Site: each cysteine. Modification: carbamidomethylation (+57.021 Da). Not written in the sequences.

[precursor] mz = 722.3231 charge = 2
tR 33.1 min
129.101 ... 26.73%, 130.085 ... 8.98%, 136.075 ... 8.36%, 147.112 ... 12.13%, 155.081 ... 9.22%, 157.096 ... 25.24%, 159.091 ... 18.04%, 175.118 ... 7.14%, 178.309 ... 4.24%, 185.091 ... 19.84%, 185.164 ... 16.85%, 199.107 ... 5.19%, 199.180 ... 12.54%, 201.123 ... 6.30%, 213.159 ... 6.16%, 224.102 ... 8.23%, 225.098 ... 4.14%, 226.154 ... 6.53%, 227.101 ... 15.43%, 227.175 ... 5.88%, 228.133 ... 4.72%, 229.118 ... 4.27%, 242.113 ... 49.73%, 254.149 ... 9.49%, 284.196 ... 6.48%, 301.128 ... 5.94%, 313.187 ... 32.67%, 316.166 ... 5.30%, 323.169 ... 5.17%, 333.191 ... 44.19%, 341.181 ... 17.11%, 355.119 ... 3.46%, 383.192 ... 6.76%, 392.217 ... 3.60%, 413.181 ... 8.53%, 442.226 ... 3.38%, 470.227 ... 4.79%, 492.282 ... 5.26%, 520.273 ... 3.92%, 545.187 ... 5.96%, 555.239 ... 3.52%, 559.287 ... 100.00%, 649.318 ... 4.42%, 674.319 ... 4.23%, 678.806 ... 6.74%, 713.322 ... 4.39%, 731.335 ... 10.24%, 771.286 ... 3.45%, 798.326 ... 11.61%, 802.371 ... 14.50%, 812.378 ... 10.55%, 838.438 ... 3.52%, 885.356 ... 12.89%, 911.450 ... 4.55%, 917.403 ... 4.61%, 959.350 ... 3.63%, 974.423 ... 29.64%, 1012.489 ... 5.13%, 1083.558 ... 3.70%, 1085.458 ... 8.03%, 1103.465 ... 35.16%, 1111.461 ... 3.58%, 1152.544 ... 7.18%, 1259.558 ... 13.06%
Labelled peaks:
y1 +K	147.112
y2 +W	333.191
y4 +PE	559.287
y5 +D	674.319
y6 +G	731.335
y7 +A	802.371
y10 +DGE	1103.465
y12 +GV	1259.558
y13^2 +P	678.806
b2 +SP	185.091
b3 +G	242.113
b4 +V	341.181
b10	885.356
b12 +PE	1111.461
y1-18	129.101
y1-17	130.085
y2-17	316.166
y10-18	1085.458
b3-18	224.102
b4-18	323.169
a2	157.096
a4	313.187
internal PG	155.081
internal PE-28	199.107
internal PE	227.101
internal PGV	254.149
internal PEW	413.181
internal PGVDGE	555.239
imm(W)	159.091
Proposed peptides: {"SPGVDGEAGDPEWK": "firm"}
Theoretical neutral mass: 1442.6314 Da
Mass error: +0.2 ppm
Bond coverage: 10 of 13
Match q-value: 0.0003
Order taken from the database: D5-E7, P11-E12

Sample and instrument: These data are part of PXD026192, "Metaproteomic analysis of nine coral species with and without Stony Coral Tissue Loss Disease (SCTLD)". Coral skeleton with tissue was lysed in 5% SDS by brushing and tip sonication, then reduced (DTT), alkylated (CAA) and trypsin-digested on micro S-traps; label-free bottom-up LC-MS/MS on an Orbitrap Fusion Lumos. Sample details: organism: Dichocoenia stokesii; material: coral nubbin (tissue with skeleton). Digestion of the proteins employed trypsin. Instrument used: Orbitrap Fusion Lumos.